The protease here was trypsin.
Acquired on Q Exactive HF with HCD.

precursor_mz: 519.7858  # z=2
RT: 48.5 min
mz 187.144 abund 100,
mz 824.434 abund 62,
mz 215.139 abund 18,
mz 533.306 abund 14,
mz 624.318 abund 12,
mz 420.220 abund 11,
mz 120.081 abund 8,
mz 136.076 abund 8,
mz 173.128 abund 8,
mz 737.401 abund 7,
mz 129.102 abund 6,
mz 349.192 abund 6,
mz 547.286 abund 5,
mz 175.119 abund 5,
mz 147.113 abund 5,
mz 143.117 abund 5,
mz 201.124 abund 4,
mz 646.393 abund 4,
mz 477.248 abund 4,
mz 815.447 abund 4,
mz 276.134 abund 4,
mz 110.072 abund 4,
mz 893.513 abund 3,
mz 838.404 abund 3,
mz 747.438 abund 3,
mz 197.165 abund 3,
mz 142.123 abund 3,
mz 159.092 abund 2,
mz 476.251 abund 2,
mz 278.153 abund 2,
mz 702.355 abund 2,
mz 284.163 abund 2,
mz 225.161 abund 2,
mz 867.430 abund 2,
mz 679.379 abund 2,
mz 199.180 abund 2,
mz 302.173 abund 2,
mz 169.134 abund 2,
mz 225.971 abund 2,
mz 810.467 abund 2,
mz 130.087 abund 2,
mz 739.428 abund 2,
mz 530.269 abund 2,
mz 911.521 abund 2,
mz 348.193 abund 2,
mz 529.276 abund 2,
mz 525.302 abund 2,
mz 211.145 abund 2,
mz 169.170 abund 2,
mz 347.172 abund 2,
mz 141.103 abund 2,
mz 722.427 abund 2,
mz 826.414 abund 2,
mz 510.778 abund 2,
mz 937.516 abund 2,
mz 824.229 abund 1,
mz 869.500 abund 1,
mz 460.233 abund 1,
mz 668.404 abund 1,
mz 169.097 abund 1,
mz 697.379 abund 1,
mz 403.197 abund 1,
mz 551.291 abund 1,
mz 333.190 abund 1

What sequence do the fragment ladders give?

The precursor is at m/z 519.7858, its charge is 2+, and its neutral mass is 1037.557 Da.

y fragments, read from the C-terminus, starting with one water and one proton (19.018):
y1 147.113: +128.095 = K
y2 278.153: +131.040 = M
y3 349.192: +71.039 = A
y4 477.248: +128.056 = Q
y5 624.318: +147.070 = F
y6 737.401: +113.083 = L/I
y7 824.434: +87.033 = S
y8 937.516: +113.082 = L/I
Spacing between the final y ion and MH+: 101.05 = T

b series | from N-terminus | start H+ (1.007):
b2 215.139: +214.132 = a mass that would fit L/I + T
b3 302.173: +87.034 = S

Result: TISLFQAMK, 1037.558 Da (calculated). The steps do not tell L from I, so the letters chosen there are not shown by the ladders.

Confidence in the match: secure, 99%
Annotation:
ion	m/z
y1	147.113
y2	278.153
y3	349.192
y4	477.248
y5	624.318
y6	737.401
y7	824.434
y8	937.516
b2	215.139
b3	302.173
y1-H2O	129.102
y1-NH3	130.087
b3-H2O	284.163
a2	187.144
p-H2O++	510.778
internal IS-CO	173.128
internal IS	201.124
internal FQ	276.134
internal FQA	347.172
internal SLF	348.193
internal SLFQ	476.251
imm F	120.081